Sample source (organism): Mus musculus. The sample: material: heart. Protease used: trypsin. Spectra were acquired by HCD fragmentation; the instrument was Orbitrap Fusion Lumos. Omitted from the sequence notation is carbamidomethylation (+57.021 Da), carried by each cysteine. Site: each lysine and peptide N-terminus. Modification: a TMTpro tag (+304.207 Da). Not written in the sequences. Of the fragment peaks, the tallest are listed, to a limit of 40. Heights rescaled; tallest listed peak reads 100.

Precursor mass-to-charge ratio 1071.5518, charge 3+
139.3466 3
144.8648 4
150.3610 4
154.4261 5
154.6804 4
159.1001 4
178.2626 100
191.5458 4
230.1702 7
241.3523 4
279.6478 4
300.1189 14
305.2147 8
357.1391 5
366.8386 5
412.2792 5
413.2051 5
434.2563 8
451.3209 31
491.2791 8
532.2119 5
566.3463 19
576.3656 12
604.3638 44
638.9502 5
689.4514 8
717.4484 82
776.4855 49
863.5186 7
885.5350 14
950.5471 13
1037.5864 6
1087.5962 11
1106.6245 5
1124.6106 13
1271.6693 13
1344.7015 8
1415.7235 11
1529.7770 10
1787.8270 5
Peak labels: {"PSD internal": 300.1189, "whole tag": 305.2147, "GPSD internal": 357.1391, "PSDI internal": 413.2051, "b1": 434.2563, "y1": 451.3209, "b2": 491.2791, "y2": 566.3463, "a3": 576.3656, "b3": 604.3638, "a4": 689.4514, "b4": 717.4484, "y4": 776.4855, "y5": 863.5186, "b6": 885.5350, "y6": 950.5471, "y7": 1037.5864, "b8": 1087.5962, "y8": 1124.6106, "y9": 1271.6693, "b10": 1344.7015, "b11": 1415.7235, "b13": 1529.7770}
Candidate: EGLLPASDQEAGGPSDIFSSSSPLDK
Certainty: very strong
Mods: only the fixed ones | Formula: C127[13C]14H224N30[15N]4O50 | Share of listed intensity explained: 70% | Backbone bonds with an ion: 17 of 25 | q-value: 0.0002 | Protein: WASH complex subunit 2 (Washc2, Q6PGL7) | Residues: 762-787 | Measured neutral mass: 3211.634 Da | Stretches of unproven order: P5-A6, S7-D8, Q9-E10, P14-I17, P23-L24